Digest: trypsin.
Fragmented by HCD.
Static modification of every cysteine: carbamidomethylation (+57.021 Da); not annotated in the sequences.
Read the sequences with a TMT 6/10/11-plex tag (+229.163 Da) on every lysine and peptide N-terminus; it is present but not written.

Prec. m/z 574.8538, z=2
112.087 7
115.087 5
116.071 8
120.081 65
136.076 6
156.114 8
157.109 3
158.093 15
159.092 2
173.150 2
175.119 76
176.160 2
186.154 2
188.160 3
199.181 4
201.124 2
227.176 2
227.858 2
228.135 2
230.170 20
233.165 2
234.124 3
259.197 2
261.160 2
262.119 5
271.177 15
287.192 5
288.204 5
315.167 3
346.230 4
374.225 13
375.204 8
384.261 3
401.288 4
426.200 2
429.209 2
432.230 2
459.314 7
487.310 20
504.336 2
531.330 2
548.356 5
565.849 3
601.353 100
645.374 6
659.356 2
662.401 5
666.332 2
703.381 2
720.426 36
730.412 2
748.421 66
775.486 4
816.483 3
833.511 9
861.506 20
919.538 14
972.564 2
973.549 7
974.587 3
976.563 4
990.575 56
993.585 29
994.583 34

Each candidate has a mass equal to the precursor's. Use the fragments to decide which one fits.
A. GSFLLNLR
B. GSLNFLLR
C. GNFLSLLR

GSLNFLLR, labeled B. Count the b and y ions that match: 7 for A, 13 for B and 7 for C.

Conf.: 0.99
Marked peaks:
175.119: y1
288.204: y2
401.288: y3
548.356: y4
662.401: y5
775.486: y6
287.192: b1
374.225: b2
487.310: b3
601.353: b4
748.421: b5
861.506: b6
974.587: b7
157.109: y1-H2O
158.093: y1-NH3
271.177: y2-NH3
384.261: y3-NH3
531.330: y4-NH3
645.374: y5-NH3
730.412: b5-H2O
259.197: a1
346.230: a2
459.314: a3
720.426: a5
833.511: a6
565.849: p-H2O 2+
199.181: LL-CO internal
201.124: SL internal
227.176: LL internal
228.135: LN internal
233.165: FL-CO internal
234.124: NF-CO internal
261.160: FL internal
262.119: NF internal
315.167: SLN internal
375.204: LNF internal
112.087: imm. R-NH3
120.081: imm. F
230.170: cleaved tag